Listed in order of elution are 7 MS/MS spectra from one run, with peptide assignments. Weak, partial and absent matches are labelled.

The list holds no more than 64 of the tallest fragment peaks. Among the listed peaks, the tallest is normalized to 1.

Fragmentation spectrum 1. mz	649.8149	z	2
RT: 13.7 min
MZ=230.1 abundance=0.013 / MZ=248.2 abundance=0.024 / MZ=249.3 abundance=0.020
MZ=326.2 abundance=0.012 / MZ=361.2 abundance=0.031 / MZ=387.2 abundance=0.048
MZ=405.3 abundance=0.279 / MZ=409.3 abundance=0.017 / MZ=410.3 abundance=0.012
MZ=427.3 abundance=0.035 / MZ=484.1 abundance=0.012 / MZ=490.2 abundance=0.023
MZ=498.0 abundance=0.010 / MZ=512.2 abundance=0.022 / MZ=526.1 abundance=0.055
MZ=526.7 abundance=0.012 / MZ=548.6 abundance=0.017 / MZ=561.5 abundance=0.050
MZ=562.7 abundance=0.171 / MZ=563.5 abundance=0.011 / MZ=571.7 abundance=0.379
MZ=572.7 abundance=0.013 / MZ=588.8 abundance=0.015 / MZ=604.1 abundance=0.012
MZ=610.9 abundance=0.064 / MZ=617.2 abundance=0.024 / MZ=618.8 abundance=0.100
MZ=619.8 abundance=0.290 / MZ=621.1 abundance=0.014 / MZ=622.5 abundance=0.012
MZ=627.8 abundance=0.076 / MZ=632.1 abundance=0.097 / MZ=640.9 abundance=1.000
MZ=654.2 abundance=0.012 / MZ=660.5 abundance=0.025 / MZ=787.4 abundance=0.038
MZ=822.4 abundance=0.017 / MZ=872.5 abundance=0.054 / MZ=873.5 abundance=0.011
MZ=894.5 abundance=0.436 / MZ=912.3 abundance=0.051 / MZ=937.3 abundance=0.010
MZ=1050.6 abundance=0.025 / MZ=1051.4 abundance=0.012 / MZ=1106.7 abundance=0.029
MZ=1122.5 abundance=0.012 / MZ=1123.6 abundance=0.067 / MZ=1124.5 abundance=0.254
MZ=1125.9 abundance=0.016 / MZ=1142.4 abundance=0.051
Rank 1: none found

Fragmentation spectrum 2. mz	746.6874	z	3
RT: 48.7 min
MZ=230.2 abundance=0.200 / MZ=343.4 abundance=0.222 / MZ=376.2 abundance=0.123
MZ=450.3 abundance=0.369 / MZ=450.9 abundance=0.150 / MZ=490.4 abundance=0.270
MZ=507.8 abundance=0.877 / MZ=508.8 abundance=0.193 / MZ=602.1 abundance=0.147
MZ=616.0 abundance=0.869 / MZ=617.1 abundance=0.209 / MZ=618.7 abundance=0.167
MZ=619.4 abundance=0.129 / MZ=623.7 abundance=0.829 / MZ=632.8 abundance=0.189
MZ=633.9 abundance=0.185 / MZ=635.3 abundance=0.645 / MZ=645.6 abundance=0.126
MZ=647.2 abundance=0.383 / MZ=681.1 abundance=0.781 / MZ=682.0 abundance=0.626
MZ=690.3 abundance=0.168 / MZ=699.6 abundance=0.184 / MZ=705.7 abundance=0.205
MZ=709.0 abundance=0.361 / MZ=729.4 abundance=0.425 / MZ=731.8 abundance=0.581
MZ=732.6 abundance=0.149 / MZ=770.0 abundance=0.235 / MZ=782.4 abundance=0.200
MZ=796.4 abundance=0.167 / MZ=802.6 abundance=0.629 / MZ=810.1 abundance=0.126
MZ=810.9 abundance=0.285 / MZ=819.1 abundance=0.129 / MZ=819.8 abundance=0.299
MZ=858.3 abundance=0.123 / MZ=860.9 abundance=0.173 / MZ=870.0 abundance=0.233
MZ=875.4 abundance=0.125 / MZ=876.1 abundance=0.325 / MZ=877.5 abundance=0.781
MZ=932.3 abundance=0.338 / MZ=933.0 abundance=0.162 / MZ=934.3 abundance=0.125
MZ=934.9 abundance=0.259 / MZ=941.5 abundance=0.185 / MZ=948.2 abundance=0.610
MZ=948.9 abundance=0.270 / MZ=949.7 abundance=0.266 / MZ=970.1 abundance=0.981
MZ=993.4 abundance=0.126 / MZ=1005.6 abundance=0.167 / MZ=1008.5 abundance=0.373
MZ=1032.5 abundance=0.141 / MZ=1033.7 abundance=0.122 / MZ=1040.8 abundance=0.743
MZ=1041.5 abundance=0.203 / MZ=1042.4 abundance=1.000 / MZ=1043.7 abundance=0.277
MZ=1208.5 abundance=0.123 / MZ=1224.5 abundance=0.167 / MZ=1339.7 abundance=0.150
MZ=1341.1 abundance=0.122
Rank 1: [TMT6plex]-IYEFPETDDEEENK[TMT6plex] with a sodium ion in place of a proton (+21.982 Da); the site is not settled (0.90)
Matched peaks: 507.8: y(6)^2+, 616.0: y(8)^2+, 635.3: b(3), 802.6: y(11)^2+, 948.2: y(13)^2+, 1008.5: b(6), 450.3: y(5)^2+, 932.3: b(13)^2+, 490.4: y(2), 343.4: b(1), 782.4: b(4), 1224.5: b(8), 1339.7: b(9), 619.4: y(3), 376.2: y(1)

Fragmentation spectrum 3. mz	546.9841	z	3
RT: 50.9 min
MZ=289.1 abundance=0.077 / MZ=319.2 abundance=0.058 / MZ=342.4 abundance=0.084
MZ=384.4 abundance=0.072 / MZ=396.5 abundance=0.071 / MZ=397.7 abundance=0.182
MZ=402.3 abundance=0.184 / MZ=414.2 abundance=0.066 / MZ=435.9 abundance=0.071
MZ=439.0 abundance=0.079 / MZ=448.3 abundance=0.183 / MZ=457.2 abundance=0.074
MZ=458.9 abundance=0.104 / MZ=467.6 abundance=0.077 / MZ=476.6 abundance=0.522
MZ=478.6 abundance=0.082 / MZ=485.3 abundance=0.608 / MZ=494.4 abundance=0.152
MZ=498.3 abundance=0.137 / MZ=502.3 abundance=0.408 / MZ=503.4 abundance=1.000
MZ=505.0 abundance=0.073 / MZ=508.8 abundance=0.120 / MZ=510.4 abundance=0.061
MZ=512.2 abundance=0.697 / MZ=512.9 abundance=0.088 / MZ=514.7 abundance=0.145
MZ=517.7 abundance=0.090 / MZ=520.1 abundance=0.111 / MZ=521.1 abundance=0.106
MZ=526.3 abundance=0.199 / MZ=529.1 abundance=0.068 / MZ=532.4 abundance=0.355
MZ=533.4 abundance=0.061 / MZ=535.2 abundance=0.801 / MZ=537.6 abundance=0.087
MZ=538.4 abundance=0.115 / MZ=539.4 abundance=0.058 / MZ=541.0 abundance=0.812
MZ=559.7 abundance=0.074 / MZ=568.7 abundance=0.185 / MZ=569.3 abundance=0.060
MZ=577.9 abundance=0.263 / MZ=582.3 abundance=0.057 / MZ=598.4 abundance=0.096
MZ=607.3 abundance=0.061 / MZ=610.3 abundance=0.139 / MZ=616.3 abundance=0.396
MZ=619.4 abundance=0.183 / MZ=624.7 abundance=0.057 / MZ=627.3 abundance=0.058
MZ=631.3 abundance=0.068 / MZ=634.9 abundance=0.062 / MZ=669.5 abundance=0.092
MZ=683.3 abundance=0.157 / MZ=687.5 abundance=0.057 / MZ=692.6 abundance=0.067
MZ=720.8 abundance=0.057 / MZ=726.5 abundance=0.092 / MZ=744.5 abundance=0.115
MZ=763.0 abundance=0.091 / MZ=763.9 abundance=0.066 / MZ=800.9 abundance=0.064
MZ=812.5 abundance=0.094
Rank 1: [TMT6plex]-VGVPTET[Dehydrated]GALTLNR (0.70); [TMT6plex]-VGVPTE[Dehydrated]TGALTLNR (0.15)
Too few site-determining ions to place the modification firmly.
Matched peaks, assuming the first: 503.4: y(4), 541.0: parent-18^3+, 512.2: b(9)^2+, 485.3: b(3), 476.6: b(8)^2+, 616.3: y(5), 577.9: y(11)^2+, 568.7: b(10)^2+ or y(11)-18^2+, 402.3: y(3), 619.4: b(11)^2+, 448.3: b(7)^2+, 683.3: b(5), 744.5: y(7), 598.4: y(5)-18, 812.5: b(6), 289.1: y(2), 414.2: y(8)^2+, 687.5: y(6), 582.3: b(4)

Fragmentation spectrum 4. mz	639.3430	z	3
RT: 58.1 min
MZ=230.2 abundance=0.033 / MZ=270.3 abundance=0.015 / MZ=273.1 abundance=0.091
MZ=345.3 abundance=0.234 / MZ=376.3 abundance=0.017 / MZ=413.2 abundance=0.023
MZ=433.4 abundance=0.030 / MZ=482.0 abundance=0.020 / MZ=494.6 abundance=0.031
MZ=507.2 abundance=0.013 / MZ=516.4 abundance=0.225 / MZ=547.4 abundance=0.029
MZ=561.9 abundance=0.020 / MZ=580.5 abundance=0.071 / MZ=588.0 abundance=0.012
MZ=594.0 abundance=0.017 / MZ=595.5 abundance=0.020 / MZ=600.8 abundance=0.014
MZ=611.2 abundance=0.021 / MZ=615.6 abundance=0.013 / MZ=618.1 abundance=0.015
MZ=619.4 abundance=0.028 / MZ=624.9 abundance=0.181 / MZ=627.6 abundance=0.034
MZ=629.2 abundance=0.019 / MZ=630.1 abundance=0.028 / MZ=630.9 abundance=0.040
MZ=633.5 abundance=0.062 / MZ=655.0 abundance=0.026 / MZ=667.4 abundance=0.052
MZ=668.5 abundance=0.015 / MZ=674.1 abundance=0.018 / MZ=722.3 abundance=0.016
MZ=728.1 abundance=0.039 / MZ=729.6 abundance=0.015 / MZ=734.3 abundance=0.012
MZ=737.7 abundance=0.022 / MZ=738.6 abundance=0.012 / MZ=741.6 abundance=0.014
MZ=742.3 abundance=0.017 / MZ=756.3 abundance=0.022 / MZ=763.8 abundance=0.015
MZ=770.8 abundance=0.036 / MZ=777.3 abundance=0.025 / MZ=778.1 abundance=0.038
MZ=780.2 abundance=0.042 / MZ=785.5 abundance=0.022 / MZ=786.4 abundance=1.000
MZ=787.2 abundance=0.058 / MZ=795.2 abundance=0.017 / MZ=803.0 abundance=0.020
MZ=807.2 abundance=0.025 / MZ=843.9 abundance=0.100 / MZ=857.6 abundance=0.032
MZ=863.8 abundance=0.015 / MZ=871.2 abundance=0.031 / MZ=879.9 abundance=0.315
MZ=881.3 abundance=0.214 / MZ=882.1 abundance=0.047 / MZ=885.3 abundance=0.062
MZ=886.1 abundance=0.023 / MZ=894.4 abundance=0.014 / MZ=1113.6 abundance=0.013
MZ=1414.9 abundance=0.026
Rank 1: no confident match

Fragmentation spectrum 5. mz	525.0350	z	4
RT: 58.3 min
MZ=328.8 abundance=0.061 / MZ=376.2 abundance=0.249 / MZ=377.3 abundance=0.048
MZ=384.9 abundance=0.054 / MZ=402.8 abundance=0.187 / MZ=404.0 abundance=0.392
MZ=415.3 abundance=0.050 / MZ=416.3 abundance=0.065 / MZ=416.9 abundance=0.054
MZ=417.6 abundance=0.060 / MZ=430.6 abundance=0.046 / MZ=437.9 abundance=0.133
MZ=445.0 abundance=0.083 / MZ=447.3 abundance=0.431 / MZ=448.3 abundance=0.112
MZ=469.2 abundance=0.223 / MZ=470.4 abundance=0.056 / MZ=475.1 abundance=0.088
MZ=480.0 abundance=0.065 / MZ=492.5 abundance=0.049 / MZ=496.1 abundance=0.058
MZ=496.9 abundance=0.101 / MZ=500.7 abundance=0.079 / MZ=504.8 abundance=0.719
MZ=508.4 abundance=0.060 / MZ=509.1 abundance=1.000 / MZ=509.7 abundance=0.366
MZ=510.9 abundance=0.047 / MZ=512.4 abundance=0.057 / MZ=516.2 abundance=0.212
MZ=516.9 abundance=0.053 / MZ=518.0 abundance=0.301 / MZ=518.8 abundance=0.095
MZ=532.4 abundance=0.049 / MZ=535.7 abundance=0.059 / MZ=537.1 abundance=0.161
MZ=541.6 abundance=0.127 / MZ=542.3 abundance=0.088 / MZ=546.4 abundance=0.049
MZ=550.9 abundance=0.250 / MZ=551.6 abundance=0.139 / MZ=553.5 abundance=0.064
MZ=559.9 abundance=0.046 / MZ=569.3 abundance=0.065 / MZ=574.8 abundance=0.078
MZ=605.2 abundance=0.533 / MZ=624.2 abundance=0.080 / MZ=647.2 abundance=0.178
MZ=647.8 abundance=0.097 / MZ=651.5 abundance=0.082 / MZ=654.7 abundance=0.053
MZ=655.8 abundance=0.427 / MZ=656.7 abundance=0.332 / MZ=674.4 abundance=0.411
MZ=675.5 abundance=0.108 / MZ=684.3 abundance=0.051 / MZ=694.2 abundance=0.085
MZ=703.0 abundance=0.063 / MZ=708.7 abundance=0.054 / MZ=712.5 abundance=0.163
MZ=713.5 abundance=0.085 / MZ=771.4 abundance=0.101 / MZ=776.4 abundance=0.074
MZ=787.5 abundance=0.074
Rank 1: [TMT6plex]-FPSLLTHNENM[Oxidation]VAK[TMT6plex] and a sodium ion in place of a proton (+21.982 Da), position not fixed by the fragments (0.90)
Matched peaks: 605.2: y(8)^2+, 447.3: y(2), 655.8: y(9)^2+, 674.4: b(4), 404.0: y(8)^3+, 376.2: y(1), 712.5: y(10)^2+, 537.1: y(7)^2+, 448.3: y(2) M+1, 675.5: b(4) M+1, 542.3: y(12)^3+, 787.5: b(5), 546.4: y(3)

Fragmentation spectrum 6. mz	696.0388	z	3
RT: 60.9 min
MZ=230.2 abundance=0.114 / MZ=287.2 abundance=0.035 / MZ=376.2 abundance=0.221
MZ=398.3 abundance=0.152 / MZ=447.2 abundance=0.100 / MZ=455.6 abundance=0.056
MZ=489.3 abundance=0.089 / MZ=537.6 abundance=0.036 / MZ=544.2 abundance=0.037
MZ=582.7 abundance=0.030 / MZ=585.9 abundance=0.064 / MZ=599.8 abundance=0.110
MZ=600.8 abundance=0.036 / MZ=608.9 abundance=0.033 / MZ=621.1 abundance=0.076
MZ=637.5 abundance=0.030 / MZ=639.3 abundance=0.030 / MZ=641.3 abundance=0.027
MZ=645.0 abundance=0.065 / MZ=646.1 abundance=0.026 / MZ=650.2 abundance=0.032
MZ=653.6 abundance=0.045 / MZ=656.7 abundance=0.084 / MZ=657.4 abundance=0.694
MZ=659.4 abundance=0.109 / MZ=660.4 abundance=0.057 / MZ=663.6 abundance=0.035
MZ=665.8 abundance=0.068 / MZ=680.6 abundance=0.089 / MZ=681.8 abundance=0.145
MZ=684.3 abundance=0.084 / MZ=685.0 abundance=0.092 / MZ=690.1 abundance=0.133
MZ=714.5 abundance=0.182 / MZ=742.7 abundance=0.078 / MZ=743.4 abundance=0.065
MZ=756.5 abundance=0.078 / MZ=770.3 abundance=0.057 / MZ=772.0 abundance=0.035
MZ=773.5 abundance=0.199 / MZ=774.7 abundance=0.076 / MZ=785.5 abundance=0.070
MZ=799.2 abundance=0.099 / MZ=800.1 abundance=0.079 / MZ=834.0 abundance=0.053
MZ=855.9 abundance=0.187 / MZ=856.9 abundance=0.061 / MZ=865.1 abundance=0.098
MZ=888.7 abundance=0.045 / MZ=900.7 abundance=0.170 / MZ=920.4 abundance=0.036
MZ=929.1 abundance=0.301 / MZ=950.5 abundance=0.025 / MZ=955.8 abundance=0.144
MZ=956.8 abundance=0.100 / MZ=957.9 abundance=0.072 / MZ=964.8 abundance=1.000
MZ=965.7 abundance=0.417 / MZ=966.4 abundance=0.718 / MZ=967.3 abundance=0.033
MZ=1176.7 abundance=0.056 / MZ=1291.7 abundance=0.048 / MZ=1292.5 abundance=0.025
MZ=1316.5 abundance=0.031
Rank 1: no confident match

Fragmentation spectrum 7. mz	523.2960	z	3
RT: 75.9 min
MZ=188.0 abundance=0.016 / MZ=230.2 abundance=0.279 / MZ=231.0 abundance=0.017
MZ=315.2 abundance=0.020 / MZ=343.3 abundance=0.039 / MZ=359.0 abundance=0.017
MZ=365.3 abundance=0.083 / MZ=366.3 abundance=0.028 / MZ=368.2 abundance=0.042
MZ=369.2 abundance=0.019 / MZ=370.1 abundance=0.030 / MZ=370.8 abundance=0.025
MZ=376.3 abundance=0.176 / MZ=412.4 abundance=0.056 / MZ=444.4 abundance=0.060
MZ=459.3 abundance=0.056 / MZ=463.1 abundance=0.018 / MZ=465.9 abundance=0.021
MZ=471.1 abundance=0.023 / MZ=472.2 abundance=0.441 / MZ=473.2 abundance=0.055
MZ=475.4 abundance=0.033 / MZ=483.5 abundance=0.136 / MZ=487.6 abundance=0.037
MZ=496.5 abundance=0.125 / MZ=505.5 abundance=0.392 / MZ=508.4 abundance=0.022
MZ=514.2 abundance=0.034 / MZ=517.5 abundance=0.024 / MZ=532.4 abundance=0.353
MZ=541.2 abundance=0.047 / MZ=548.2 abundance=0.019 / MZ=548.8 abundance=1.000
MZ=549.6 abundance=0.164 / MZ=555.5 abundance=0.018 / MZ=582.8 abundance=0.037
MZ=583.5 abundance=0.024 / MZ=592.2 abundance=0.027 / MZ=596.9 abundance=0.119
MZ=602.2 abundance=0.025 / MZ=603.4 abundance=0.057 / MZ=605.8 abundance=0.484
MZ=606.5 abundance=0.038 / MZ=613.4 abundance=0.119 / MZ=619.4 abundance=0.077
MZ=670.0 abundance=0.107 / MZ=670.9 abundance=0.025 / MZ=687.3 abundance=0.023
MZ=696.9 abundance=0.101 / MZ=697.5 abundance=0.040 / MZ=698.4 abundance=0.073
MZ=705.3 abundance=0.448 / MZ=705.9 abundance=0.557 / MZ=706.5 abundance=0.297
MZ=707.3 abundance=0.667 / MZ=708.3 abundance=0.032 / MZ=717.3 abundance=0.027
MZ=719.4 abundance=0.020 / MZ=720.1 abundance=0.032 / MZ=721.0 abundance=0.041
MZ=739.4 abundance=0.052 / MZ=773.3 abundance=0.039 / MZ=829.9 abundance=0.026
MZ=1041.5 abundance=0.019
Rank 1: [TMT6plex]-IEFPLPDEK[TMT6plex] + a sodium ion in place of a proton (+21.982 Da) (site open) (0.90)
Matched peaks: 548.8: y(7)^2+, 472.2: b(2), 505.5: y(2), 532.4: b(7)^2+, 376.3: y(1), 596.9: b(8)^2+, 613.4: y(8)^2+, 619.4: b(3), 698.4: b(4)-18, 444.4: a(2), 473.2: b(2) M+1, 739.4: y(4), 343.3: b(1), 475.4: y(6)^2+, 315.2: a(1)

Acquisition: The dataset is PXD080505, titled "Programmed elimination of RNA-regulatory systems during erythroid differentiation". The study's record names Homo sapiens and Mus musculus. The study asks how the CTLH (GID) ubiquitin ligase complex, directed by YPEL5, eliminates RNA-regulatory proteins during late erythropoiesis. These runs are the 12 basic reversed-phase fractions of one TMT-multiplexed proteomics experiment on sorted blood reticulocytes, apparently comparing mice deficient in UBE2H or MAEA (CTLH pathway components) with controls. Sorted reticulocytes lysed in urea, reduced/alkylated, chloroform-methanol precipitated, Trypsin/LysC digested, TMT labeled, pooled, basic pH reversed-phase fractionated (12 fractions), nanoLC on Accucore C18, Orbitrap Lumos/Ascend with FAIMS in SPS-MS3 mode. Sample conditions: material: sorted blood reticulocytes; method: TMT multiplexed, SPS-MS3 with FAIMS; fraction: BPRP fraction 06. Protease for the digest: trypsin. Fragmentation technique: CID. Fragment tolerance: 0.5 m/z.